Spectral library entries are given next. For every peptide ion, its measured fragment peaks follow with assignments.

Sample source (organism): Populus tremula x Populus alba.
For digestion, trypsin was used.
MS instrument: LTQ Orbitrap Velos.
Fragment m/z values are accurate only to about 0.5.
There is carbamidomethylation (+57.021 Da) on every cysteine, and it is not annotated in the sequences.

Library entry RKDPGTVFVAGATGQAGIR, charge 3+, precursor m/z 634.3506
mass=1202.0, height=2
mass=1147.9, height=4
mass=1130.7, height=2
mass=1128.7, height=2 b11
mass=1123.6, height=3
mass=1097.6, height=8
mass=1079.6, height=3
mass=1054.7, height=2
mass=1039.6, height=10
mass=1038.5, height=6
mass=1037.7, height=9
mass=1001.7, height=8
mass=1000.7, height=19 y11 or b9
mass=995.5, height=17
mass=994.6, height=40
mass=993.5, height=12
mass=968.6, height=14
mass=926.5, height=9
mass=925.6, height=7
mass=903.7, height=6
mass=902.7, height=16
mass=901.6, height=51 y10 or b8
mass=897.5, height=30
mass=883.6, height=11
mass=864.4, height=20
mass=840.5, height=11
mass=832.6, height=9
mass=831.6, height=47 y9 M+1
mass=830.5, height=100 y9
mass=813.5, height=16
mass=812.6, height=22
mass=779.3, height=18
mass=774.6, height=10 y8 M+1
mass=773.5, height=21 y8
mass=756.6, height=15
mass=755.5, height=10
mass=753.4, height=18
mass=706.4, height=10
mass=705.4, height=9
mass=703.4, height=27
mass=702.4, height=44 y7
mass=696.4, height=13
mass=685.5, height=9
mass=679.6, height=15 b14++
mass=651.0, height=27 b13++
mass=626.1, height=35
mass=625.0, height=96
mass=617.4, height=33
mass=616.4, height=94
mass=615.5, height=42
mass=602.3, height=31 y6 M+1
mass=601.4, height=69 y6
mass=600.6, height=35 b12++
mass=565.1, height=18 b11++
mass=549.3, height=22
mass=544.4, height=20 y5
mass=536.6, height=68 b10++
mass=528.1, height=12
mass=520.6, height=15
mass=501.0, height=30 y11++ or b9++
mass=492.0, height=12 b9-H2O++ or y11-H2O++
mass=451.3, height=13 y10++ or b8++
mass=442.5, height=11
mass=441.3, height=9
mass=427.4, height=9
mass=416.3, height=24 y4
mass=412.1, height=9
mass=400.2, height=11 b3
mass=373.2, height=9
mass=370.3, height=13
mass=355.2, height=7
mass=346.3, height=8
mass=345.1, height=20 y3
mass=341.2, height=6
mass=333.2, height=6
mass=328.2, height=9 y3-NH3 or b6++
mass=273.2, height=15
mass=272.3, height=5
mass=271.2, height=10
mass=270.1, height=6 y2-H2O
mass=255.2, height=8
mass=248.1, height=3
mass=247.1, height=3
mass=246.2, height=4
mass=245.2, height=2
mass=244.3, height=2
mass=242.1, height=3
mass=237.5, height=2
mass=232.1, height=3
mass=230.1, height=3
mass=229.1, height=8
mass=228.1, height=5
mass=226.2, height=2
mass=220.2, height=2
mass=219.1, height=3
mass=202.1, height=2
mass=201.2, height=4
mass=196.1, height=2
mass=186.1, height=2
mass=183.1, height=2
Estimated confidence: 0.99

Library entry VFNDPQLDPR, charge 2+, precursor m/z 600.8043
mass=1112.6, height=1
mass=1111.7, height=2
mass=1087.6, height=1
mass=1057.8, height=2
mass=1055.6, height=4
mass=1053.8, height=2
mass=1028.7, height=2
mass=1026.7, height=2
mass=998.7, height=2
mass=989.7, height=2
mass=988.7, height=3
mass=955.6, height=12 y8 M+1
mass=954.5, height=41 y8
mass=930.5, height=39 b8 M+1
mass=929.4, height=100 b8
mass=927.6, height=3
mass=913.6, height=4 b8-NH3 M+1
mass=912.5, height=8 b8-NH3
mass=911.5, height=7 b8-H2O
mass=872.5, height=4
mass=841.5, height=9 y7 M+1
mass=840.5, height=16 y7
mass=831.5, height=6
mass=827.7, height=6
mass=821.7, height=5
mass=815.5, height=12 b7 M+1
mass=814.5, height=23 b7
mass=781.4, height=4
mass=769.8, height=7
mass=758.5, height=5
mass=732.6, height=7
mass=729.6, height=5
mass=726.5, height=8 y6 M+1
mass=725.5, height=37 y6
mass=715.3, height=6
mass=701.4, height=8 b6
mass=683.5, height=5 b6-H2O
mass=677.5, height=5
mass=592.1, height=48 parent-H2O++
mass=591.1, height=36
mass=584.1, height=24
mass=583.1, height=68
mass=582.0, height=33
mass=577.9, height=20
mass=567.5, height=18
mass=566.2, height=17
mass=500.4, height=9 y4
mass=477.6, height=9
mass=476.3, height=18 b4
mass=455.5, height=18
mass=454.2, height=9
mass=444.9, height=8
mass=427.1, height=10
mass=387.2, height=9 y3
mass=377.2, height=4
mass=373.3, height=21
mass=362.1, height=4
mass=361.2, height=4 b3
mass=358.7, height=4
mass=342.2, height=27
mass=313.2, height=7
mass=298.2, height=3
mass=273.2, height=15
mass=272.1, height=84 y2
mass=260.2, height=6
mass=254.1, height=4
mass=248.1, height=2
mass=247.1, height=4 b2
mass=245.2, height=2
mass=242.1, height=5
mass=233.1, height=2
mass=229.1, height=14 b2-H2O
mass=228.2, height=2
mass=225.2, height=2
mass=220.2, height=3
mass=219.1, height=4 a2
mass=201.2, height=2
mass=196.1, height=2
mass=176.3, height=2
mass=175.1, height=6 y1
Estimated confidence: 0.99

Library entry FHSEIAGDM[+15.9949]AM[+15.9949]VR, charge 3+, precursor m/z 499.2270
mass=1091.6, height=1
mass=1018.5, height=1
mass=980.6, height=2
mass=975.8, height=1
mass=945.5, height=2
mass=892.5, height=2
mass=891.6, height=3
mass=883.6, height=5
mass=869.2, height=2
mass=865.4, height=3 y8-NH3
mass=858.5, height=5 b8 M+1
mass=857.5, height=16 b8
mass=813.5, height=5
mass=812.5, height=7 y7 M+1
mass=811.4, height=18 y7
mass=794.4, height=2
mass=793.5, height=6
mass=754.5, height=10 y6
mass=743.5, height=4 b7 M+1
mass=742.5, height=14 b7
mass=687.4, height=6
mass=686.4, height=28 b6 M+1
mass=685.5, height=64 b6
mass=667.5, height=10
mass=661.5, height=20 b12++
mass=640.4, height=14 y5 M+1
mass=639.3, height=33 y5
mass=628.9, height=28
mass=615.4, height=13 b5 M+1
mass=614.3, height=32 b5
mass=612.5, height=9
mass=603.2, height=16
mass=572.4, height=7
mass=538.5, height=18 b10++
mass=529.7, height=8
mass=524.4, height=6
mass=515.7, height=8
mass=472.7, height=24
mass=472.0, height=100
mass=466.2, height=28
mass=441.9, height=60 y8++
mass=429.4, height=51
mass=428.4, height=71
mass=421.2, height=39 y3
mass=406.3, height=72 y7++
mass=397.3, height=40 y7-H2O++
mass=377.5, height=26 y6++
mass=365.3, height=17
mass=357.6, height=13
mass=343.3, height=12 b6++
mass=329.4, height=16
mass=320.3, height=45 y5++
mass=288.2, height=8
mass=285.2, height=15 b2
mass=274.2, height=18 y2
mass=263.1, height=4
mass=256.5, height=4
mass=247.7, height=1
mass=247.1, height=3
mass=246.2, height=1
mass=244.2, height=3
mass=243.4, height=2
mass=242.1, height=1
mass=241.0, height=2
mass=225.2, height=1
mass=220.1, height=2
mass=219.2, height=2
mass=217.0, height=2
mass=215.2, height=2
mass=213.2, height=1
mass=211.0, height=2
mass=210.3, height=1
mass=205.1, height=1
mass=199.1, height=2
mass=197.2, height=1
mass=191.1, height=1
mass=186.9, height=2
mass=185.1, height=1
mass=184.2, height=1
mass=181.0, height=1
mass=179.7, height=2
mass=175.1, height=11 y1
mass=171.1, height=2
mass=157.1, height=1
Estimated confidence: 0.99

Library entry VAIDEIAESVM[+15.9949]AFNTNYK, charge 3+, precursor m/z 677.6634
mass=1601.6, height=3
mass=1551.6, height=2
mass=1489.9, height=4 b14-NH3
mass=1440.8, height=1
mass=1404.0, height=2
mass=1396.2, height=3
mass=1392.8, height=4 b13
mass=1312.8, height=1
mass=1306.5, height=1
mass=1285.6, height=2
mass=1248.8, height=1
mass=1245.7, height=3 b12
mass=1229.4, height=2
mass=1227.7, height=3 b12-H2O
mass=1225.3, height=2
mass=1207.7, height=3
mass=1197.7, height=2
mass=1179.6, height=4
mass=1162.8, height=2
mass=1152.9, height=1
mass=1145.0, height=4
mass=1092.6, height=3
mass=1089.9, height=3
mass=1084.4, height=8
mass=1080.7, height=3
mass=1073.8, height=3
mass=1056.8, height=3
mass=1036.5, height=4
mass=1010.5, height=8 b10-H2O M+1
mass=1009.7, height=12 b10-H2O
mass=1005.6, height=13 y8 M+1
mass=1004.6, height=21 y8
mass=975.8, height=11
mass=943.6, height=15
mass=931.7, height=14
mass=923.6, height=13
mass=922.1, height=22 y16-H2O++
mass=910.6, height=12 b9-H2O
mass=880.0, height=21
mass=865.3, height=14
mass=857.5, height=13 y7
mass=841.5, height=22 b8
mass=798.4, height=15
mass=797.5, height=39
mass=787.8, height=14 y6 M+1
mass=786.6, height=33 y6
mass=781.8, height=13
mass=753.7, height=12
mass=752.2, height=12
mass=721.4, height=9
mass=712.4, height=9 b7
mass=668.4, height=31
mass=666.4, height=33
mass=661.0, height=59
mass=660.1, height=75
mass=659.3, height=87
mass=656.4, height=100
mass=652.9, height=62
mass=594.0, height=40
mass=592.9, height=47
mass=591.8, height=36
mass=587.9, height=24 b11++
mass=552.3, height=16 y9++
mass=544.1, height=15
mass=530.2, height=13
mass=527.9, height=12
mass=525.5, height=16 y4
mass=505.4, height=12 b10-H2O++
mass=502.9, height=13 y8++
mass=471.2, height=11
mass=464.3, height=37
mass=450.2, height=10
mass=447.4, height=10
mass=429.4, height=7 y7++
mass=425.3, height=12
mass=424.3, height=11 y3
mass=399.3, height=7 b4
mass=387.2, height=4
mass=377.1, height=9
mass=367.2, height=7
mass=347.9, height=6
mass=346.3, height=4
mass=342.2, height=4
mass=334.1, height=7
mass=310.2, height=11 y2
mass=290.2, height=5
mass=288.6, height=5
mass=286.1, height=4
mass=262.0, height=7
mass=253.1, height=4
mass=249.1, height=2
mass=245.0, height=2
mass=238.2, height=3
mass=233.2, height=1
mass=227.1, height=8
mass=225.9, height=2
mass=220.0, height=3
mass=211.0, height=3
mass=201.1, height=1
mass=200.3, height=2
Estimated confidence: 0.99

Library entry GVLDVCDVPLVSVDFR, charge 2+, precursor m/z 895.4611
mass=1616.8, height=2
mass=1616.0, height=2
mass=1521.9, height=1 y13 M+1
mass=1520.8, height=3 y13
mass=1469.1, height=2
mass=1450.7, height=1
mass=1406.7, height=2 y12 M+1
mass=1405.8, height=3 y12
mass=1398.1, height=2
mass=1353.9, height=2 b13
mass=1336.8, height=2 b13-NH3
mass=1308.8, height=3
mass=1307.8, height=17 y11 M+1
mass=1306.8, height=33 y11
mass=1289.9, height=2
mass=1260.8, height=1
mass=1255.0, height=1
mass=1237.0, height=1
mass=1169.7, height=3
mass=1168.7, height=12 b11 M+1
mass=1167.7, height=27 b11
mass=1150.7, height=3
mass=1149.7, height=3 b11-H2O
mass=1147.8, height=7 y10 M+1
mass=1146.7, height=10 y10
mass=1123.8, height=3
mass=1089.9, height=2
mass=1080.8, height=4
mass=1068.7, height=7 b10
mass=1067.5, height=2
mass=1064.2, height=2
mass=1050.7, height=3 b10-H2O
mass=1032.8, height=3 y9 M+1
mass=1031.8, height=9 y9
mass=993.6, height=1
mass=985.5, height=1
mass=959.8, height=2
mass=956.2, height=2
mass=934.7, height=4
mass=933.6, height=42 y8 M+1
mass=932.6, height=100 y8
mass=909.5, height=1
mass=877.8, height=3
mass=859.5, height=10 b8 M+1
mass=858.5, height=43 b8
mass=842.6, height=2
mass=841.5, height=3
mass=840.6, height=15 b8-H2O
mass=835.5, height=2 y7
mass=817.6, height=4
mass=808.4, height=1
mass=759.5, height=7 b7
mass=754.9, height=1
mass=746.5, height=2
mass=745.4, height=3
mass=742.2, height=4
mass=741.4, height=6 b7-H2O
mass=722.5, height=13 y6
mass=703.4, height=4 y12++
mass=682.6, height=3
mass=657.7, height=2
mass=650.5, height=4
mass=644.4, height=2
mass=624.4, height=8 y5 M+1
mass=623.4, height=33 y5
mass=589.5, height=2
mass=583.5, height=1
mass=537.4, height=1
mass=536.3, height=2
mass=531.6, height=1
mass=485.4, height=1 b5 M+1
mass=484.3, height=4 b5
mass=454.2, height=2
mass=446.3, height=2
mass=437.2, height=2 y3
mass=385.3, height=2 b4
mass=324.2, height=1
mass=323.1, height=6
mass=322.2, height=2
Estimated confidence: 0.99

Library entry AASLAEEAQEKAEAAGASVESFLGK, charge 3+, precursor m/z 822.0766
mass=1893.5, height=3
mass=1752.9, height=3
mass=1671.1, height=4
mass=1640.1, height=3
mass=1600.9, height=3
mass=1494.7, height=3
mass=1471.9, height=3
mass=1468.7, height=3
mass=1453.6, height=3
mass=1440.9, height=3
mass=1420.0, height=4
mass=1395.2, height=10
mass=1389.1, height=8
mass=1372.6, height=6
mass=1359.7, height=4
mass=1348.9, height=6
mass=1328.6, height=7 b13
mass=1326.9, height=5
mass=1325.6, height=5
mass=1291.7, height=6
mass=1277.6, height=5
mass=1271.7, height=5
mass=1270.9, height=4
mass=1253.8, height=4
mass=1233.6, height=6
mass=1225.1, height=6
mass=1215.6, height=7
mass=1200.8, height=5
mass=1198.7, height=8
mass=1191.7, height=9
mass=1150.8, height=9 b24-H2O++
mass=1132.4, height=22
mass=1131.3, height=93 b23++
mass=1123.1, height=17
mass=1111.6, height=12 b11-NH3
mass=1095.6, height=15
mass=1086.8, height=18
mass=1068.5, height=23
mass=1066.0, height=21
mass=1039.1, height=17
mass=1013.9, height=13
mass=1001.8, height=21
mass=1000.9, height=14 b21++
mass=995.6, height=38 y10 M+1
mass=994.5, height=48 y10
mass=976.4, height=16
mass=957.9, height=17 b20++
mass=943.4, height=21
mass=937.6, height=16 y9
mass=929.2, height=15
mass=919.9, height=14
mass=884.7, height=50
mass=883.7, height=24
mass=867.5, height=14
mass=866.5, height=15 y8
mass=810.0, height=49
mass=805.5, height=35
mass=804.7, height=100
mass=803.8, height=39
mass=800.1, height=68 b17++
mass=787.0, height=33
mass=764.6, height=38 b16++
mass=745.4, height=48
mass=735.9, height=37 b15++
mass=727.1, height=22 b15-H2O++
mass=701.1, height=31
mass=680.4, height=22 y6
mass=679.5, height=15
mass=670.5, height=18
mass=669.3, height=13 y14++
mass=665.0, height=14 b13++
mass=629.1, height=14
mass=607.4, height=10
mass=600.6, height=15 b12++
mass=595.6, height=13
mass=582.2, height=10
mass=576.4, height=11
mass=570.0, height=12
mass=552.5, height=8
mass=551.3, height=11 y5
mass=523.4, height=6
mass=512.3, height=7
mass=496.2, height=7
mass=478.3, height=15
mass=469.5, height=5 y9++
mass=464.4, height=10 y4
mass=461.2, height=4
mass=446.2, height=4 y4-H2O
mass=423.3, height=6
mass=400.3, height=3
mass=395.1, height=4
mass=361.2, height=4
mass=358.1, height=6
mass=356.3, height=4
mass=348.2, height=3
mass=344.3, height=5
mass=317.2, height=4 y3
mass=305.3, height=5
mass=286.0, height=3
mass=240.2, height=4
Estimated confidence: 0.99